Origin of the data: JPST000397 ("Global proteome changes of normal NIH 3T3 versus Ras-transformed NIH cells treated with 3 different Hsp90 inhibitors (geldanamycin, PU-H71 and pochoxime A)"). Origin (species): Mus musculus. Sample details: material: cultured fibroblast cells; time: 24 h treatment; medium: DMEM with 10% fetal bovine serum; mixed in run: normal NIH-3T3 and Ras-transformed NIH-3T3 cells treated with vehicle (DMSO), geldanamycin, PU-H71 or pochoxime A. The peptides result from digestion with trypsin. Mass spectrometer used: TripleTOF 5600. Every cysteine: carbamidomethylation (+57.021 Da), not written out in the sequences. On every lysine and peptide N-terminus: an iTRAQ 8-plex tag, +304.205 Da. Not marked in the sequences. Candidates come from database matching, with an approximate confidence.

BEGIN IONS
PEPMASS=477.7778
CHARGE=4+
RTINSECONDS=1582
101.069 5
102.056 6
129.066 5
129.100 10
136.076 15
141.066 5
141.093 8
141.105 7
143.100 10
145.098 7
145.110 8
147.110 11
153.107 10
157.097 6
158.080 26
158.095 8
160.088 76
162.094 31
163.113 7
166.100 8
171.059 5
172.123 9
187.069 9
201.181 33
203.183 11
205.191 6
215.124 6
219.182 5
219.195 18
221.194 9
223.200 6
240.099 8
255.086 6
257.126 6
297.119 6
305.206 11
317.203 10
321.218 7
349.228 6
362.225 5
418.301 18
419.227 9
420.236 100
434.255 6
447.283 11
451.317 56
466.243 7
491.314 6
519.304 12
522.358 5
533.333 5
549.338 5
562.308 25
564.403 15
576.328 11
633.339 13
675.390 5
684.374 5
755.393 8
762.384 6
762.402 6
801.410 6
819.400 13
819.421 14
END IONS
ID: DVGGEGVQQGLLK
Confidence in the match: 0.99
Chemical formula: C69[13C]14H142N22[15N]2O26; Monoisotopic mass: 1907.0937 Da; Precursor error: -6.1 ppm; Bond coverage: 8 of 12; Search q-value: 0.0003; Measured neutral mass: 1907.082 Da
Peak labels:
451.317,y1
564.403,y2
420.236,b1
519.304,b2
576.328,b3
633.339,b4
762.402,b5
819.421,b6
801.410,b6-H2O
491.314,a2
102.056,E immonium